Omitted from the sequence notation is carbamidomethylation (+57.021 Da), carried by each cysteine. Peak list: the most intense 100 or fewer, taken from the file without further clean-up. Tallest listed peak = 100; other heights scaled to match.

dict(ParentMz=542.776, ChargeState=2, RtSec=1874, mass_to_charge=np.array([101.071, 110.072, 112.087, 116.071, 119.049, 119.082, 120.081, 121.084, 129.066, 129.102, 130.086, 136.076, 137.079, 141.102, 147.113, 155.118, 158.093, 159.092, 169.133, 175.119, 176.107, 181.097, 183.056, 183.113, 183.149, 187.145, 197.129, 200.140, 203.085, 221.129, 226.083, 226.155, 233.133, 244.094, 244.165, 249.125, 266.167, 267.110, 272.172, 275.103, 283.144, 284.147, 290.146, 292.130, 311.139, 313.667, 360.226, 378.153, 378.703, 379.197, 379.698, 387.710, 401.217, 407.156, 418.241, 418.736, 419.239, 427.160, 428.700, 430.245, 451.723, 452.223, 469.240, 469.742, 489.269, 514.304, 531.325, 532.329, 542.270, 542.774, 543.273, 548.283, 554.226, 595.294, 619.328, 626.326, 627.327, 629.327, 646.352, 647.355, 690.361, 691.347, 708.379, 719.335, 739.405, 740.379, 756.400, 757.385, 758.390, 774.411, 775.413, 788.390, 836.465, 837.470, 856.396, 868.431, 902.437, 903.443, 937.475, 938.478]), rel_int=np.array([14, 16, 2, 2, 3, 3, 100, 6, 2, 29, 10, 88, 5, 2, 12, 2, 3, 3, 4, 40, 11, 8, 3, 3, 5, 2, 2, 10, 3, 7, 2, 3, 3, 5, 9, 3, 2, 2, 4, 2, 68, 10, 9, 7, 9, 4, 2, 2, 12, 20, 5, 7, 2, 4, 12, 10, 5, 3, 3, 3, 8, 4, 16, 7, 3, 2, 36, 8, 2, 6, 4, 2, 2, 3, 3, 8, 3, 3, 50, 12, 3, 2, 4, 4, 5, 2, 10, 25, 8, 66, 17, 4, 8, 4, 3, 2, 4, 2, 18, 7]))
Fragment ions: {"101.071": "Q immonium", "112.087": "R-NH3 immonium", "120.081": "F immonium", "121.084": "F immonium 13C", "136.076": "Y immonium", "137.079": "Y immonium 13C", "158.093": "y1-NH3", "175.119": "y1", "244.094": "internal QD", "266.167": "y4(2+)", "283.144": "a2", "284.147": "a2 13C", "290.146": "y2", "292.130": "internal YQ", "311.139": "b2", "378.703": "y6-H2O(2+)", "379.197": "y6-NH3(2+)", "379.698": "y6-NH3(2+) 13C", "387.710": "y6(2+)", "401.217": "y3-NH3", "407.156": "internal YQD", "418.241": "y3", "469.240": "y7(2+)", "469.742": "y7(2+) 13C", "514.304": "y4-NH3", "531.325": "y4", "532.329": "y4 13C", "542.774": "prec(2+)", "543.273": "prec(2+) 13C", "554.226": "b4", "629.327": "y5-NH3", "646.352": "y5", "647.355": "y5 13C", "756.400": "y6-H2O", "757.385": "y6-NH3", "758.390": "y6-NH3 13C", "774.411": "y6", "775.413": "y6 13C", "937.475": "y7", "938.478": "y7 13C"}
Candidates:
#1 FYQDLKDR [0.99]
Calculated mass: 1083.5349 Da | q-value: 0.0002 | Organism: Homo sapiens | Order not shown by the fragments: none

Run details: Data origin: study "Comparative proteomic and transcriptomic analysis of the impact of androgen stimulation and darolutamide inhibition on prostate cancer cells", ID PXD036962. The sample comes from Homo sapiens. Sample details: strain: VCaP; material: prostate cancer cell line. The proteins underwent trypsin digestion. Acquisition: HCD on Q Exactive Plus.